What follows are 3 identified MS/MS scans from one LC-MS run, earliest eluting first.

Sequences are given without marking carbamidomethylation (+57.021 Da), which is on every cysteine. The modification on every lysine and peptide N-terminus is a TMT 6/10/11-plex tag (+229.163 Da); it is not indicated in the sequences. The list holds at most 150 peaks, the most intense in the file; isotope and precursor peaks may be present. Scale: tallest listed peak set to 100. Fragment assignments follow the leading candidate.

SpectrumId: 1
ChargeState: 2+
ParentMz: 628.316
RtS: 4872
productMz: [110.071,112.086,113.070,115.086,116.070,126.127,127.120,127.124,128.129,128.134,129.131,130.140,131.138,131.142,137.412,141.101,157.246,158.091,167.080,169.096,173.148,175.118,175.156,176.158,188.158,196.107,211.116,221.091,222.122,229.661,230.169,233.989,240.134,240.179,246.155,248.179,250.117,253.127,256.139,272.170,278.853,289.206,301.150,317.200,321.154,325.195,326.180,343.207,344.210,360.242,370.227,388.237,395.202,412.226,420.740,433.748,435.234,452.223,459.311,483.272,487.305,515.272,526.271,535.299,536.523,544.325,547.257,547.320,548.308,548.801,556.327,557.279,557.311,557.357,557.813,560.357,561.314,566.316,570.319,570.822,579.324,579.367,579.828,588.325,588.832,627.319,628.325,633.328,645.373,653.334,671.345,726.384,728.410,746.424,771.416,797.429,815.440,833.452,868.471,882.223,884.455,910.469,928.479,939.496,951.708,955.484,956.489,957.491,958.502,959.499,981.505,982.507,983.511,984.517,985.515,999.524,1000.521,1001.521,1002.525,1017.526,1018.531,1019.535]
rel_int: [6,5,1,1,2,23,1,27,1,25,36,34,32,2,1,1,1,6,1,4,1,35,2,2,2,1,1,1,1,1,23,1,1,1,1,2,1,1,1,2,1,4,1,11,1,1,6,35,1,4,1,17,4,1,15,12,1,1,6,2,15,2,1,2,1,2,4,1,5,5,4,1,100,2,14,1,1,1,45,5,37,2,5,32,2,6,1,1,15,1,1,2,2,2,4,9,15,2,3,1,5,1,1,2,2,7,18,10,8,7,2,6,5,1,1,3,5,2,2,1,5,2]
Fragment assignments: R-17 immonium = 112.086; reporter = 126.127; reporter = 127.120; reporter = 127.124; reporter = 128.129; reporter = 128.134; reporter = 129.131; reporter = 130.140; reporter = 131.138; reporter = 131.142; y1-17 = 158.091; y1 = 175.118; intact tag = 230.169; y2 = 246.155; a1 = 289.206; b1 = 317.200; y3-18 = 325.195; y3-17 = 326.180; y3 = 343.207; y3 M+1 = 344.210; a2 = 360.242; b2-18 = 370.227; b2 = 388.237; y4-98 = 412.226; a3 = 459.311; b3 = 487.305; prec-98^2 = 579.324; prec-98^2 M+1 = 579.828; b5 = 645.373; y7-98 = 671.345; b6-18 = 728.410; b6 = 746.424; b7-98 = 815.440
Call: SAVTGTS(+79.97)PAR 0.98
Mods: phosphorylation on S7 | Source protein: TIR domain-containing protein (CHLRE_02g103800v5, A0A2K3E2G5)

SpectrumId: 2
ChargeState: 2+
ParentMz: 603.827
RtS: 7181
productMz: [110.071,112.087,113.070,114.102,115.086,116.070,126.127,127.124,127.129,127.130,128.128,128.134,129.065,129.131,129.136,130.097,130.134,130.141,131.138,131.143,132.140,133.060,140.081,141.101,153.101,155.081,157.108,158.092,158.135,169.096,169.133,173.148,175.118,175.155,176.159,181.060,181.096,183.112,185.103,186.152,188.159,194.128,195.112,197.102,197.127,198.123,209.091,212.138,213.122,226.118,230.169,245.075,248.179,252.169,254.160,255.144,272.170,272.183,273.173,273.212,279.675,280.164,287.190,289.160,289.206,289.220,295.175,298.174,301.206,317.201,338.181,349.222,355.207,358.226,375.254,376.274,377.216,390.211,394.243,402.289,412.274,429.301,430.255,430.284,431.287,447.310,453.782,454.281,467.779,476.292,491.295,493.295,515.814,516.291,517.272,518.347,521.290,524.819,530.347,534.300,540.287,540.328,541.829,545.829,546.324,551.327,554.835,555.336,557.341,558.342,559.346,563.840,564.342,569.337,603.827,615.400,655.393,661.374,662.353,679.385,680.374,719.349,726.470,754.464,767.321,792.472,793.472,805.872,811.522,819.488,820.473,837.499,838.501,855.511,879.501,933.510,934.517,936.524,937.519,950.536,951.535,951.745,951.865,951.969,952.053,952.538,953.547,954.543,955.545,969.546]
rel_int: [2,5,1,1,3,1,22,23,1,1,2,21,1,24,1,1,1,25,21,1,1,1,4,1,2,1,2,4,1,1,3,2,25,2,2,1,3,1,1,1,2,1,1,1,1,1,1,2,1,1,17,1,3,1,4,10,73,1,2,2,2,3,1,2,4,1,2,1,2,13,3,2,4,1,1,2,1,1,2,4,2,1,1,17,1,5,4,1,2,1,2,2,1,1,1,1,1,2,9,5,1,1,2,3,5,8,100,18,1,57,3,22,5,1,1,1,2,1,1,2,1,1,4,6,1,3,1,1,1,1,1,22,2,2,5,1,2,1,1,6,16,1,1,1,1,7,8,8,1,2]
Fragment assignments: R-17 immonium = 112.087; reporter = 126.127; reporter = 127.124; reporter = 127.129; reporter = 127.130; reporter = 128.128; reporter = 128.134; reporter = 129.131; reporter = 129.136; reporter = 130.134; reporter = 130.141; reporter = 131.138; reporter = 131.143; reporter M+1 = 132.140; y1-18 = 157.108; y1-17 = 158.092; internal PV-28 = 169.133; y1 = 175.118; internal PV = 197.127; internal QP-28 = 198.123; internal QP = 226.118; intact tag = 230.169; y2-18 = 254.160; y2-17 = 255.144; y2 = 272.170; y2 M+1 = 273.173; a1 = 289.206; b1 = 317.201; y3-98 = 355.207; a2 = 402.289; b2-18 = 412.274; b2 = 430.284; b2 M+1 = 431.287; a3 = 530.347; b3-18 = 540.328; y5-98 = 551.327; prec-98^2 = 554.835; prec-98^2 M+1 = 555.336; b3 = 558.342; b3 M+1 = 559.346; prec^2 = 603.827; b4 = 655.393; y6-98 = 679.385; a5 = 726.470; b5 = 754.464; y7-98 = 792.472; y7-98 M+1 = 793.472; b6-98 = 837.499; b6-98 M+1 = 838.501
Call: SLQPVT(+79.97)PR 0.99
Mods: phosphorylation on T6 | Source protein: Uncharacterized protein (CHLRE_07g354850v5, A0A2K3DLM1)

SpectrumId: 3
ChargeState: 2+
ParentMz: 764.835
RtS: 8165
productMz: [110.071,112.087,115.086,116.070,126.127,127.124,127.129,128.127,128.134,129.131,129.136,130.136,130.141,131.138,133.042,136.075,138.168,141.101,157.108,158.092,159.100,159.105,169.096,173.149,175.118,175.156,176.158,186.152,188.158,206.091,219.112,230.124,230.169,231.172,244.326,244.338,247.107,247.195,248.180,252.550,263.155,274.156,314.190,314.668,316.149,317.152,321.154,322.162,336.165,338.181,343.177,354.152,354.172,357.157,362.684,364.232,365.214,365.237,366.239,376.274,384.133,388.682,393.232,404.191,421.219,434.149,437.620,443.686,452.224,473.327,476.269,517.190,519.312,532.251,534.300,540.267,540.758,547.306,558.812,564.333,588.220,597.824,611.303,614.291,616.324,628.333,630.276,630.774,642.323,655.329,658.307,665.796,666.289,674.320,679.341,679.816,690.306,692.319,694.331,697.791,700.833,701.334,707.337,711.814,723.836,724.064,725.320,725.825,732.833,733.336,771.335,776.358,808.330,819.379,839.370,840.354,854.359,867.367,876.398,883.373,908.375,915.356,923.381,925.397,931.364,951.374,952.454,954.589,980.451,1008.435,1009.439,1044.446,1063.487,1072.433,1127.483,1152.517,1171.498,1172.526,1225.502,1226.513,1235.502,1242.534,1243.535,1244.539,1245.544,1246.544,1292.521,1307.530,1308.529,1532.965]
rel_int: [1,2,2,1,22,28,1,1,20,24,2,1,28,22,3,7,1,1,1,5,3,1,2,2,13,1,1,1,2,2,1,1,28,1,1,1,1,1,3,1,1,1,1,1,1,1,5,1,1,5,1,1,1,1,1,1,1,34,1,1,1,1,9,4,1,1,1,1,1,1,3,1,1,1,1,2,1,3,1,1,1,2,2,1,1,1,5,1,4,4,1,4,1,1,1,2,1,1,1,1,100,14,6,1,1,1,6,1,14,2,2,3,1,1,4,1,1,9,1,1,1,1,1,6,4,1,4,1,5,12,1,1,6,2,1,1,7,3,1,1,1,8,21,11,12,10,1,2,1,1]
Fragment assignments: R-17 immonium = 112.087; reporter = 126.127; reporter = 127.124; reporter = 127.129; reporter = 128.127; reporter = 128.134; reporter = 129.131; reporter = 129.136; reporter = 130.136; reporter = 130.141; reporter = 131.138; C(cam) immonium = 133.042; Y immonium = 136.075; y1-18 = 157.108; y1-17 = 158.092; y1 = 175.118; intact tag = 230.169; intact tag M+1 = 231.172; y2-17 = 321.154; y2 = 338.181; a1 = 365.237; a1 M+1 = 366.239; b1 = 393.232; y3-64 = 421.219; internal CCL = 434.149; b2-64 = 476.269; y4-64 = 534.300; b2 = 540.267; b3-64 = 547.306; b3 = 611.303; y5-64 = 694.331; b4-64 = 707.337; prec-64^2 = 732.833; prec-64^2 M+1 = 733.336; b4 = 771.335; y6-64 = 854.359; b5-64 = 867.367; y7-64 = 925.397; b5 = 931.364; b6-64 = 980.451; b6 = 1044.446; y8-64 = 1072.433; b7-64 = 1127.483
Call: YM(+15.99)ACCLM(+15.99)YR 0.99
Mods: oxidation on M2 and oxidation on M7

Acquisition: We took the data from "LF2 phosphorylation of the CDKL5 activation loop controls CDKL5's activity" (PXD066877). The specimen is from Chlamydomonas reinhardtii. The sample: method: TMT 6-plex, Q Exactive Plus. Peptides were generated by digestion with trypsin. Fragmentation | HCD.